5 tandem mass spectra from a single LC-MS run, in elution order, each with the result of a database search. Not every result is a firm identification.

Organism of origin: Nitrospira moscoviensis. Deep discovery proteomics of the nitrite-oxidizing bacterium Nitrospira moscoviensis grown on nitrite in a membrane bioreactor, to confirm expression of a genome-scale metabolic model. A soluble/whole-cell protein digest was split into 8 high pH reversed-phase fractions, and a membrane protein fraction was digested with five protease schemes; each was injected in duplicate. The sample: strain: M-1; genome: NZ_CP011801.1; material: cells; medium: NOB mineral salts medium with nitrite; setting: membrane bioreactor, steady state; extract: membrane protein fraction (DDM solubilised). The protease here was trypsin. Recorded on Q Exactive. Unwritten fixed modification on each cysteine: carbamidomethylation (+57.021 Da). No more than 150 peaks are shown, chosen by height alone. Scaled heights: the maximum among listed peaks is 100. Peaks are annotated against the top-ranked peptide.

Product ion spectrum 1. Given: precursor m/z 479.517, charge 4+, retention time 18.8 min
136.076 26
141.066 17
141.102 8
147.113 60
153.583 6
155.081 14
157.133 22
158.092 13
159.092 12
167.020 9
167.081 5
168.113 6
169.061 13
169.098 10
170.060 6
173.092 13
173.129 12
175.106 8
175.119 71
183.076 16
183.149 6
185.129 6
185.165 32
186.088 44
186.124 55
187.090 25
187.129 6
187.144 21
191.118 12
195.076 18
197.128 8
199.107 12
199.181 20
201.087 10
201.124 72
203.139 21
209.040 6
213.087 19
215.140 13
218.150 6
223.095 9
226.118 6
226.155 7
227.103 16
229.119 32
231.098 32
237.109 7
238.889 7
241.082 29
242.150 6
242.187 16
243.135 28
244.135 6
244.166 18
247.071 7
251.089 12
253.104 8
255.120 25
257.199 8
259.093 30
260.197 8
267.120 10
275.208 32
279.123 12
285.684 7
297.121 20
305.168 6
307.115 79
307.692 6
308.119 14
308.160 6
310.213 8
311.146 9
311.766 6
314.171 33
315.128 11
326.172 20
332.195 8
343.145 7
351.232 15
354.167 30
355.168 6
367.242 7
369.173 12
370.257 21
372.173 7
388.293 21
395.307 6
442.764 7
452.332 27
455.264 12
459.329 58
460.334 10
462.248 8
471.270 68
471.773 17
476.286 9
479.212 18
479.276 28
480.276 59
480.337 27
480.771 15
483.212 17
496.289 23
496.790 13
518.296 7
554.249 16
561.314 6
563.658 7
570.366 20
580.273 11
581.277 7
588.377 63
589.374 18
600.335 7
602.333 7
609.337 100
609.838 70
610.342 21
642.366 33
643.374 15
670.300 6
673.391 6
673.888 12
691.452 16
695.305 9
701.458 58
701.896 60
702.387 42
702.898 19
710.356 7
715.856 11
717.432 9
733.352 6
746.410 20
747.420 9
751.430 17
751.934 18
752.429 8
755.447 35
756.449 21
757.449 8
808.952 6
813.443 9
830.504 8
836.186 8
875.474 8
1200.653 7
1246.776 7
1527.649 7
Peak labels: [(609.337, "y10(2+)"), (201.124, "a2"), (175.119, "y1"), (609.838, "y10(2+)+i"), (701.896, "y12(2+)"), (186.124, "y3-H2O(2+)"), (229.119, "b2"), (496.289, "y8(2+)"), (610.342, "y10(2+)+2i"), (326.172, "internal-PEV"), (297.121, "internal-EAN-H2O"), (751.934, "y13(2+)+i"), (751.430, "y13(2+)"), (158.092, "y1-NH3"), (496.790, "y8(2+)+i"), (315.128, "internal-EAN"), (752.429, "y13(2+)+2i"), (875.474, "y7-NH3"), (518.296, "y4"), (600.335, "y10-H2O(2+)"), (673.391, "y11(2+)"), (308.160, "internal-PEV-H2O")]
Rank 1: VEANVGKPEVAFRETIR [very likely]
Molecular formula: C84H139N25O26
Bonds covered: 8 of 16
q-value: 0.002

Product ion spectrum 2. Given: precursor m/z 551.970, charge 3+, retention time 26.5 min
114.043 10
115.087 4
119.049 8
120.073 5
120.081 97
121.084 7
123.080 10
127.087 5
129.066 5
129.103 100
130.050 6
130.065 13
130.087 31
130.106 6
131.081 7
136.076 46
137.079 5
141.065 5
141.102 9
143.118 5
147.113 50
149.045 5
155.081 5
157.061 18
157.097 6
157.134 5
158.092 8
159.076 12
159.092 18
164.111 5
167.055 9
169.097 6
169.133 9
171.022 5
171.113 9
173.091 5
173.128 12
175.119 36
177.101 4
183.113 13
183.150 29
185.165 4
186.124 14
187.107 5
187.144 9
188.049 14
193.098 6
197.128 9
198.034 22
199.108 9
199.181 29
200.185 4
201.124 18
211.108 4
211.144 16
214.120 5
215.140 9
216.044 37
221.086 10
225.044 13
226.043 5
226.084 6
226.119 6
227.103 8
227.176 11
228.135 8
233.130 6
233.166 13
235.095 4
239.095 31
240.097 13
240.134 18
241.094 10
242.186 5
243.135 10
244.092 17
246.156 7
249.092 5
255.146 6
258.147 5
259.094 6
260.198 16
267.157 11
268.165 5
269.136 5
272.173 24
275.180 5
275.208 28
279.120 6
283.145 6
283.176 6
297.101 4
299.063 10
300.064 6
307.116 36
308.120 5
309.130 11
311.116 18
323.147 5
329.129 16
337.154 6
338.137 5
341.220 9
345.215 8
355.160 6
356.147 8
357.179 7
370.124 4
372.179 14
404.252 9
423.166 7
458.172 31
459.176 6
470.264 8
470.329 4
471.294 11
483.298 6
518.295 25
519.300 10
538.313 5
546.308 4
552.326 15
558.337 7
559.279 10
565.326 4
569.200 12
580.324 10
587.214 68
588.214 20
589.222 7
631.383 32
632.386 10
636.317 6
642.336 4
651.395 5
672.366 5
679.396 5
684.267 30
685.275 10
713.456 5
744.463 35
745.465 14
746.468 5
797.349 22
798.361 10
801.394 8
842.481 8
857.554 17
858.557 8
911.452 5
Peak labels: none made
Rank 1: no confident match

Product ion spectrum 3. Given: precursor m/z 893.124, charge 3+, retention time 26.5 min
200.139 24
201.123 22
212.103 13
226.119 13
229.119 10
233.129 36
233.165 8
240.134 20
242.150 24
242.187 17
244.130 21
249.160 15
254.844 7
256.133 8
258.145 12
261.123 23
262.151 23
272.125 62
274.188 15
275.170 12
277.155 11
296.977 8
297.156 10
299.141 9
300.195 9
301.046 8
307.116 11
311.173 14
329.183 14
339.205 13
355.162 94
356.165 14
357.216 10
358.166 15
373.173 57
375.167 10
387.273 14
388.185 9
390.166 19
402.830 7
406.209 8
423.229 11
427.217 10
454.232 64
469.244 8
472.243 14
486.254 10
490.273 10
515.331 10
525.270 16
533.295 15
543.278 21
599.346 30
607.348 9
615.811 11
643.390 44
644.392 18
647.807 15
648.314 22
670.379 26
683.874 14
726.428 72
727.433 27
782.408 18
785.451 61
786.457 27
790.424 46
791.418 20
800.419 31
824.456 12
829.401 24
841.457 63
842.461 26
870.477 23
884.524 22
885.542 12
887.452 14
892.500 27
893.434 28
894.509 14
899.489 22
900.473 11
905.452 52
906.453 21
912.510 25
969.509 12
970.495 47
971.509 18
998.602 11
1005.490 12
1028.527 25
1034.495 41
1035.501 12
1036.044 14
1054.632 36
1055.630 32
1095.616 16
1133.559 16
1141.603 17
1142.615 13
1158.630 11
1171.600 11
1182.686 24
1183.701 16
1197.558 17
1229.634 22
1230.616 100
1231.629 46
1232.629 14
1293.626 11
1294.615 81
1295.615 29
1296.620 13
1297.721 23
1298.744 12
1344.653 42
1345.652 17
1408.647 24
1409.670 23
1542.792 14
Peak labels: none made
Rank 1: none found

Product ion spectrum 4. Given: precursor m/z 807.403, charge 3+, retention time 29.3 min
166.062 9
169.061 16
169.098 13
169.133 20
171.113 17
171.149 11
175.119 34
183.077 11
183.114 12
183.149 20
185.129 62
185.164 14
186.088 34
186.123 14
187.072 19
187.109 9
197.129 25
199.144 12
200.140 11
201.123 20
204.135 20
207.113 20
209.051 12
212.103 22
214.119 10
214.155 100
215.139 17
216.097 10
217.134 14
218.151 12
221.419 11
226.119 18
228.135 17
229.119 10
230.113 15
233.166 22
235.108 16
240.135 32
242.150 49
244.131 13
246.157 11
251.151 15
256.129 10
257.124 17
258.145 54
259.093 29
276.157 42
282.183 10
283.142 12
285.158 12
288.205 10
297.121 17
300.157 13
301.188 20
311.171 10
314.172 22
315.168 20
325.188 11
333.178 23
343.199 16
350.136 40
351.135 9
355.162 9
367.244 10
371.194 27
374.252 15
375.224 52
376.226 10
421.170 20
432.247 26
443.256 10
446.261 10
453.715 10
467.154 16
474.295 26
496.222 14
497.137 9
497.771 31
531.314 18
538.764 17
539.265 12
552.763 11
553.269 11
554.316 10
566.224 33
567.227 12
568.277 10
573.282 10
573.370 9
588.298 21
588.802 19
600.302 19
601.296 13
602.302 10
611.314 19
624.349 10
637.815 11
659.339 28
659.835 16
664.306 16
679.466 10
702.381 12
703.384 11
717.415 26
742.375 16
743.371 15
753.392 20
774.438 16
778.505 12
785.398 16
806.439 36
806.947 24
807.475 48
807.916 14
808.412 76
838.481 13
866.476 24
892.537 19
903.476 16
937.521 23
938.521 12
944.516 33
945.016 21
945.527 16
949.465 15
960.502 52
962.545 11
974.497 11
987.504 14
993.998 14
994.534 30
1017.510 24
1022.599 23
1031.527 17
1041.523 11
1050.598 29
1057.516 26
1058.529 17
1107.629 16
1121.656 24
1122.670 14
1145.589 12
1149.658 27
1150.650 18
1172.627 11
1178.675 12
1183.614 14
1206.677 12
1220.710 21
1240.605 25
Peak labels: none made
Rank 1: not identified

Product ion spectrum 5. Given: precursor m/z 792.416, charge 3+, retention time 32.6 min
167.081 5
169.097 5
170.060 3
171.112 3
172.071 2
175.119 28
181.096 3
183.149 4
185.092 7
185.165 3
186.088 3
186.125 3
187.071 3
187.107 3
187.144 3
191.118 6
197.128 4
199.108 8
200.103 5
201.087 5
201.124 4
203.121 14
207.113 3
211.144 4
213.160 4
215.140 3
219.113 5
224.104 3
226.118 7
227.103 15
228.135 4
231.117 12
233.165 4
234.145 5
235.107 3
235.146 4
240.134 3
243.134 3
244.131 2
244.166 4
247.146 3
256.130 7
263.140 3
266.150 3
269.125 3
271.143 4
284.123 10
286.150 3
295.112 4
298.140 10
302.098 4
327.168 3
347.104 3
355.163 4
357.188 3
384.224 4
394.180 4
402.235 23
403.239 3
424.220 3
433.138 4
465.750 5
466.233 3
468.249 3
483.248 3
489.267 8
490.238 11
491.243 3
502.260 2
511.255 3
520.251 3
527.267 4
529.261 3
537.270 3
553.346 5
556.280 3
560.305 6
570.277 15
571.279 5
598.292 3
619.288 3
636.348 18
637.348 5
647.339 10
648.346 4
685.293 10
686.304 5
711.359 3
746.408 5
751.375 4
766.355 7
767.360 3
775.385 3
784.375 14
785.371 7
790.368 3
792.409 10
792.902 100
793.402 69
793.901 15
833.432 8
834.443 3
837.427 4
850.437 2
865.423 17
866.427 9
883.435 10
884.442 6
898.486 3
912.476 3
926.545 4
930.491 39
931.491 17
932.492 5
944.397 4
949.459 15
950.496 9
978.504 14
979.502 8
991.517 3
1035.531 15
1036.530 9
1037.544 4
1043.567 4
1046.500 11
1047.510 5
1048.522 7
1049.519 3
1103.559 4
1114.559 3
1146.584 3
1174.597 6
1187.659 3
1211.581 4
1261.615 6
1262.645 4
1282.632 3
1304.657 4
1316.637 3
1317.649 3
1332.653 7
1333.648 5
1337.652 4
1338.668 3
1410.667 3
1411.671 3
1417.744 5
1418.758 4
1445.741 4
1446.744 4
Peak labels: none made
Rank 1: not identified
Seems to contain ions of: SPWGVACDALGNVYVVDSGNHR, 3+, precursor 791.71. Ions: y1 175.119, b2 185.092, y5 570.277, y7 784.375, y8 883.435, b9 944.397, y9 1046.500, y12 1316.637